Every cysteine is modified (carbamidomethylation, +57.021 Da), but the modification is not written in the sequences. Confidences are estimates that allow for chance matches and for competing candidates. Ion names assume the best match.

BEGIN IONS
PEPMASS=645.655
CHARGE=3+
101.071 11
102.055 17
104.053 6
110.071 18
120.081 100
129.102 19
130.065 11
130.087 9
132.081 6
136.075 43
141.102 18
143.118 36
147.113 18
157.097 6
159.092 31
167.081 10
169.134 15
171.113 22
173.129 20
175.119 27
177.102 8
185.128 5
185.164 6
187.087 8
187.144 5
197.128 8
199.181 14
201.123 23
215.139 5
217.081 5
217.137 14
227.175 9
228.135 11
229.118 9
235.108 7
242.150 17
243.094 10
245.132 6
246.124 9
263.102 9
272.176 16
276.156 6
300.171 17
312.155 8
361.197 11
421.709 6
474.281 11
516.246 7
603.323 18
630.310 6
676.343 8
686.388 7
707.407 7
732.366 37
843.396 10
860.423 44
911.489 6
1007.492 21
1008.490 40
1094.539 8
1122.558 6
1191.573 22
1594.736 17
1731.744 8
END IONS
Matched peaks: y1 (175.119) | y2 (361.197) | y3 (474.281) | y4 (603.323) | y5 (732.366) | y6 (860.423) | y7 (1007.492) | y9 (1191.573) | b2 (300.171) | b4 (516.246) | y6-NH3 (843.396) | y6-H2O++ (421.709) | a2 (272.176) | imm(Q) (101.071) | imm(E) (102.055) | imm(F) (120.081) | imm(W) (159.092) | y7 iso1 (1008.490)
Top candidate: IWTDLNPSFQEELWR picked at isotope +1 (fairly high, 90%)
Chemical formula: C90H128N22O26
Share of listed intensity explained: 46%
Bonds covered: 10 of 14
Observed mass: 1933.943 Da (M+1 peak)

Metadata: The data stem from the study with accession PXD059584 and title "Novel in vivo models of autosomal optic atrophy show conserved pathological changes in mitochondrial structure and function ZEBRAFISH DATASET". In terms of species, the sample is from Danio rerio. The study tests how loss of Opa1, the gene behind autosomal optic atrophy, affects mitochondrial proteins in vivo, using zebrafish opa1 crispant larvae. Heads of opa1 crispant and buffer-injected control larvae at about 123 hours post fertilisation were compared by label-free proteomics. Sample conditions: material: larval heads. Enzyme used for proteolysis: trypsin. The measurements were made on Q Exactive. Charge deconvolution was applied to those fragments whose charge was readable.